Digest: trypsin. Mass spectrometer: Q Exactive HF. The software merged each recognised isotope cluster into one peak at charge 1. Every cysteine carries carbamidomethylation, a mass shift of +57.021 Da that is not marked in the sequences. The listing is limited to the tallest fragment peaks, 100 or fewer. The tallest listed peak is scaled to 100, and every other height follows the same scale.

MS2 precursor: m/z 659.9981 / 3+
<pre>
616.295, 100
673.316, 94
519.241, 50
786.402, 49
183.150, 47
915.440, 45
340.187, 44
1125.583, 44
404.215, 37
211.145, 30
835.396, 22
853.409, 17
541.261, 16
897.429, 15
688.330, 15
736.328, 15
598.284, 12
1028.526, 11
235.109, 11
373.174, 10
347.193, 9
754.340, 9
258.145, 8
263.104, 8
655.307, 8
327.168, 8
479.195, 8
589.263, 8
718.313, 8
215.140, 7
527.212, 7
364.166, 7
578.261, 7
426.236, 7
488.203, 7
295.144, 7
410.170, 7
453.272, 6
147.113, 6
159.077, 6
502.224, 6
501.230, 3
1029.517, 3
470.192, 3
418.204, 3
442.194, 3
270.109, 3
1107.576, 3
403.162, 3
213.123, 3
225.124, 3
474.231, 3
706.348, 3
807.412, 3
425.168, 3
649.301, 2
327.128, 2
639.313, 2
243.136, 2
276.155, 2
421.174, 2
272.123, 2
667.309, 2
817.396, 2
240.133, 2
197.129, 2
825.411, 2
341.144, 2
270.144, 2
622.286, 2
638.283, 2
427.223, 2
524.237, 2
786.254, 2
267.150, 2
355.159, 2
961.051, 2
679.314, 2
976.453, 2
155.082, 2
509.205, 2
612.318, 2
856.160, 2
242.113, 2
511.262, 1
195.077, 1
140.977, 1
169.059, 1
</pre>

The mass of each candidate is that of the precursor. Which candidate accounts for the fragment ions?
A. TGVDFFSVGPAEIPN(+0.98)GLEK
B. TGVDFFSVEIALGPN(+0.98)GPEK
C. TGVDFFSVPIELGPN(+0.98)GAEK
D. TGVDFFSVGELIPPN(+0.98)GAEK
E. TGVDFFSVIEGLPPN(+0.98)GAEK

The peptide is TGVDFFSVPIELGPN(+0.98)GAEK (C).

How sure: 99%
Annotation:
m/z 147.113: y1
m/z 276.155: y2
m/z 347.193: y3
m/z 404.215: y4
m/z 519.241: y5
m/z 616.295: y6
m/z 673.316: y7
m/z 786.402: y8
m/z 915.440: y9
m/z 1028.526: y10
m/z 1125.583: y11
m/z 159.077: b2
m/z 258.145: b3
m/z 373.174: b4
m/z 667.309: b6
m/z 754.340: b7
m/z 853.409: b8
m/z 501.230: y5-H2O
m/z 598.284: y6-H2O
m/z 655.307: y7-H2O
m/z 897.429: y9-H2O
m/z 1107.576: y11-H2O
m/z 240.133: b3-H2O
m/z 355.159: b4-H2O
m/z 502.224: b5-H2O
m/z 649.301: b6-H2O
m/z 736.328: b7-H2O
m/z 835.396: b8-H2O
m/z 639.313: a6
m/z 825.411: a8
m/z 155.082: GP internal
m/z 183.150: PI-CO internal
m/z 197.129: VP internal
m/z 211.145: PI internal
m/z 215.140: IE-CO internal
m/z 225.124: IE-H2O internal
m/z 235.109: FS internal
m/z 243.136: IE internal
m/z 263.104: DF internal
m/z 267.150: FF-CO internal
m/z 270.109: GPN(+0.98) internal
m/z 272.123: GVD internal
m/z 295.144: FF internal
m/z 327.128: GPN(+0.98)G internal
m/z 340.187: PIE internal
m/z 341.144: PN(+0.98)GA internal
m/z 410.170: DFF internal
m/z 453.272: PIEL internal
m/z 470.192: PN(+0.98)GAE internal